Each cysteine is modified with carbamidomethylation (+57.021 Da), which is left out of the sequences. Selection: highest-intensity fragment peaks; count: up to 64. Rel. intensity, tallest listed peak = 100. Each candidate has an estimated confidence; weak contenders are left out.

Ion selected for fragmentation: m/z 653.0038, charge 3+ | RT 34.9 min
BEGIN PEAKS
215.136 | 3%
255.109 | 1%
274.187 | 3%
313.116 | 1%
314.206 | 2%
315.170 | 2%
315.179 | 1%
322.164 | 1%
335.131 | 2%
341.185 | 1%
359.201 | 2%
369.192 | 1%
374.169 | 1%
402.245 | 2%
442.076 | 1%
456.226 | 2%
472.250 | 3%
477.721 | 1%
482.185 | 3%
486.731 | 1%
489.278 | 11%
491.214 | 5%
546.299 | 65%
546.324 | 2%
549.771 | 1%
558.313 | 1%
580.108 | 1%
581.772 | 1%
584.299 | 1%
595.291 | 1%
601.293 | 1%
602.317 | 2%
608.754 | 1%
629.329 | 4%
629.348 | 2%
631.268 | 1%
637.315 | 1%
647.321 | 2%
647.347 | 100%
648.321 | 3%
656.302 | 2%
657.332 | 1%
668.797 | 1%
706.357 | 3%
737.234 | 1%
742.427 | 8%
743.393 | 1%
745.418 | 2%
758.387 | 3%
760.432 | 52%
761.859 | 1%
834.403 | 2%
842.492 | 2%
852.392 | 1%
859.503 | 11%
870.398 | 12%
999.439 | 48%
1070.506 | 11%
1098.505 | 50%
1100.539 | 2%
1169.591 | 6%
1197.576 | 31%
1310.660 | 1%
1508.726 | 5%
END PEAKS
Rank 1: (-17.03)-QADTTRVDEVVITGSQVR (very strong)
Modifications: cyclisation to pyroglutamate on the N-terminus
Molecular formula: C81H137N25O31
Matched intensity: 86%
Observed mass: 1955.990 Da
Assigned peaks: y2 274.19 | y3 402.25 | y4 489.28 | y5 546.30 | y6 647.35 | y7 760.43 | y8 859.50 | b6 656.30 | b8 870.40 | b9 999.44 | b10 1098.51 | b11 1197.58 | b12 1310.66 | b13^2+ 706.36 | y4-NH3 472.25 | y6-H2O^2+ 315.17 | y7-H2O 742.43 | b5-H2O 482.19 | b8-H2O 852.39 | b9-H2O^2+ 491.21 | a10 1070.51 | internal VIT 314.21 | internal TTR 359.20 | internal TGSQ 374.17

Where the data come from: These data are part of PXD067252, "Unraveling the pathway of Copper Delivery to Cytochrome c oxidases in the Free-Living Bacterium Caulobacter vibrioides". Source organism: Caulobacter vibrioides NA1000. Recorded for this sample: strain: NA1000; material: whole cells. Digestion was done with trypsin. Spectra from timsTOF Pro.